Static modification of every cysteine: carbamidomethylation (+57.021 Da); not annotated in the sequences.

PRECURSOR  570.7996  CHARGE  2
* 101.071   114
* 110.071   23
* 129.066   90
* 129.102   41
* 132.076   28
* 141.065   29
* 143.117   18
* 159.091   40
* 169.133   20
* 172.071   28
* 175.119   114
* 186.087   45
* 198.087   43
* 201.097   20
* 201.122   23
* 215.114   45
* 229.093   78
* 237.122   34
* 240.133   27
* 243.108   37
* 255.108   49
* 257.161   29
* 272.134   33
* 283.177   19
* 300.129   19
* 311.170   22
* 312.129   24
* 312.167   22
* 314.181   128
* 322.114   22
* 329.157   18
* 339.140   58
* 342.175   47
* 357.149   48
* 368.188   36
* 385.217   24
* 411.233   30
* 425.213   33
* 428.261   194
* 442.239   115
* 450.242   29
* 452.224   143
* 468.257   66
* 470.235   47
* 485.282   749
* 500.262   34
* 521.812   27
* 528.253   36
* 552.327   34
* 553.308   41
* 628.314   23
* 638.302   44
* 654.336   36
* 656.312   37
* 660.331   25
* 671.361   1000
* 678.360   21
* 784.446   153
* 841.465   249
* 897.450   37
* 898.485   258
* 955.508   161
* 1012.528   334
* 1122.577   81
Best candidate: GAGGGGLWGPGVR, 0.99
Modifications: none; Calculated mass: 1139.5836 Da; Error: +0.9 ppm; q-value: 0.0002; Observed mass: 1139.585 Da; Order taken from the database: G1-A2, P10-V12
What each peak is: a_2 = 101.071, b_2 = 129.066, imm(W) = 159.091, int GGG = 172.071, y_1 = 175.119, b_3 = 186.087, a_4 = 215.114, int GGGG = 229.093, b_4 = 243.108, y_2-NH3 = 257.161, a_5 = 272.134, b_5 = 300.129, int GPGV = 311.170, y_3-NH3 = 314.181, a_6 = 329.157, b_6-H2O = 339.140, b_6 = 357.149, y_4-NH3 = 411.233, y_4 = 428.261, a_7 = 442.239, b_7-H2O = 452.224, y_5-NH3 = 468.257, b_7 = 470.235, y_5 = 485.282, a_8 = 628.314, b_8-H2O = 638.302, y_6-NH3 = 654.336, b_8 = 656.312, y_6 = 671.361, y_7 = 784.446, y_8 = 841.465, y_9 = 898.485, y_10 = 955.508, y_11 = 1012.528

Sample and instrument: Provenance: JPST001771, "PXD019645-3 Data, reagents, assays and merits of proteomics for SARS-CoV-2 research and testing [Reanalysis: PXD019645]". Experimental condition: material: cells. Protein digestion was performed with trypsin. The instrument used was Orbitrap Fusion Lumos.